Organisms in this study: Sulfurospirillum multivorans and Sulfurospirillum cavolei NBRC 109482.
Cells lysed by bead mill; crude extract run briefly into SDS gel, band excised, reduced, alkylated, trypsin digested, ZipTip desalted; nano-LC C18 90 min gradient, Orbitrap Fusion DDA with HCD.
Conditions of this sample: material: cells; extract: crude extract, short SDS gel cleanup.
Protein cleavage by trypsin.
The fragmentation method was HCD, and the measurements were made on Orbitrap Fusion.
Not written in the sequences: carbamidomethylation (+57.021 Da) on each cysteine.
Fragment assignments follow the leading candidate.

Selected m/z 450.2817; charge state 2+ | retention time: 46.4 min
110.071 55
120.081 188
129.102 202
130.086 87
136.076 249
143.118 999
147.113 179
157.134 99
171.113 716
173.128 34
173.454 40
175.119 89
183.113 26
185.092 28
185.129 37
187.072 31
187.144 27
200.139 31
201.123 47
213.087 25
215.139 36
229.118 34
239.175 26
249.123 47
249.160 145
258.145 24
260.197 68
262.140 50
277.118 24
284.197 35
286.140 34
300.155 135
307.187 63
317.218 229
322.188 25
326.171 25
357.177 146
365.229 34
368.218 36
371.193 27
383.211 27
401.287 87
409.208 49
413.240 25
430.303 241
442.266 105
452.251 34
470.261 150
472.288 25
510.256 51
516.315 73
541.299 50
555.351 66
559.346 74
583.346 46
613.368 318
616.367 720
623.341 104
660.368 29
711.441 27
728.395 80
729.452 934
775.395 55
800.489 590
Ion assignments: y1 = 147.11, y2 = 260.20, y3 = 317.22, y4 = 430.30, y5 = 559.35, y6 = 616.37, y7 = 729.45, y7^2 = 365.23, y8 = 800.49, b2 = 171.11, b3 = 284.20, b5 = 470.26, b6 = 583.35, y1-H2O = 129.10, y1-NH3 = 130.09, y7-H2O = 711.44, b5-H2O = 452.25, a2 = 143.12, a5 = 442.27, a6 = 555.35, internal AL-CO = 157.13, internal AL = 185.13, internal GE = 187.07, internal LGE = 300.16, internal GELG = 357.18, internal ALGE = 371.19, internal LGEL = 413.24
ID: VALGELGIK, 99%
Modified residues: none | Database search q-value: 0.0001 | From protein: ATP-utilizing enzyme of the PP-loop superfamily (SMUL_1676, A0AA86DY93)
Probably mixed in: GLDPDLLR/2 at m/z 449.75, with y1 = 175.12, b3 = 286.14, y3 = 401.29, y4 = 516.32, y5 = 613.37, y6 = 728.40